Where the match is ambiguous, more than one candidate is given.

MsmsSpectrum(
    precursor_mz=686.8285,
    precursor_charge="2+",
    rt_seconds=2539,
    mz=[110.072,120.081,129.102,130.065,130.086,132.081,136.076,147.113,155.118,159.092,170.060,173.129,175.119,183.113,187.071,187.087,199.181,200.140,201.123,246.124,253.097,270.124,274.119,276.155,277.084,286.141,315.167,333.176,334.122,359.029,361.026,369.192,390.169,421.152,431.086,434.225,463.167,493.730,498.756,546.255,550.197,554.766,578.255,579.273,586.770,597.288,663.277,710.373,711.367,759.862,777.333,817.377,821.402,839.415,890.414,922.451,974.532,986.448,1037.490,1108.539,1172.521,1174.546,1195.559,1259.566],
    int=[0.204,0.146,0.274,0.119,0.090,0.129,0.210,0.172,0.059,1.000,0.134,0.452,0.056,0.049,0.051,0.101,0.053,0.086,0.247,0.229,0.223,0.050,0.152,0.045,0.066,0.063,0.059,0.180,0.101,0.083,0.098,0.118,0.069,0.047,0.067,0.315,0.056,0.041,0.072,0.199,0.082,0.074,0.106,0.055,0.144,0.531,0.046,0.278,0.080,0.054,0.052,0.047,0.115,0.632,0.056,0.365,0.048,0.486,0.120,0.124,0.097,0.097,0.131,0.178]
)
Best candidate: ISWM[Oxidation]EIYTGEK
Match confidence: 99%
Other candidates: none in contention
PTMs: oxidation on M4
Matched intensity: 74%
Cleavages seen: 10 of 10
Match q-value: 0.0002
Measured neutral mass: 1371.642 Da
Residues whose order the peaks leave open: none
Explained peaks:
immonium W 159.092
y7 839.415
y5 597.288
y8 986.448
a2 173.129
y8-CH4SO 922.451
y4 434.225
y6 710.373
y1-H2O 129.102
b2 201.123
int SW-CO 246.124
immonium Y 136.076
y3 333.176
y10 1259.566
y1 147.113
int SW 274.119
y9++ 586.770
y10-CH4SO 1195.559
b3-H2O 369.192
y7-H2O 821.402
y9-NH3++ 578.255
int WM[Oxidation] 334.122
y9 1172.521
y1-NH3 130.086
int SWM[Oxidation]E 550.197
y9-CH4SO++ 554.766
int M[Oxidation]EI 390.169
int M[Oxidation]E 277.084
y3-H2O 315.167
int WM[Oxidation]E 463.167
y5-H2O 579.273
int GE 187.071
b2-H2O 183.113
int SWM[Oxidation] 421.152
b5 663.277
y2 276.155
y8++ 493.730

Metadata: Protease: trypsin. Mass spectrometer: Q Exactive. Fragmentation method: HCD.